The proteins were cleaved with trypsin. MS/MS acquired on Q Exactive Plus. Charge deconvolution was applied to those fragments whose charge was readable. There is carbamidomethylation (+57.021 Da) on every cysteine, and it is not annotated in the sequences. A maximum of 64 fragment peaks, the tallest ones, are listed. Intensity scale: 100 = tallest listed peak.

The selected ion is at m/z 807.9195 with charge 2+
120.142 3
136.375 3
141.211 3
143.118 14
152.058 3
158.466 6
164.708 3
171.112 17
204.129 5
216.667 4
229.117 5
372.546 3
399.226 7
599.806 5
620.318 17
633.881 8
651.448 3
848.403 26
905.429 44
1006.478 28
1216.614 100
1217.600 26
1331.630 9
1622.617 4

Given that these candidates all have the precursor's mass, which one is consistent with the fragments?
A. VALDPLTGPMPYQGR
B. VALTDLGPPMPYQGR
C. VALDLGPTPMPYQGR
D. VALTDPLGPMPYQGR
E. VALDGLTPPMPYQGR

Answer: A
In terms of matched b and y ions, the counts are 8 for A, 4 for B, 6 for C, 5 for D and 6 for E.

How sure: high, 99%
Labelled peaks: a2 at 143.12 | b2 at 171.11 | int(LD) at 229.12 | b4 at 399.23 | y11-H2O^2 at 599.81 | y5 at 620.32 | y7 at 848.40 | y8 at 905.43 | y9 at 1006.48 | y11 at 1216.61 | y12 at 1331.63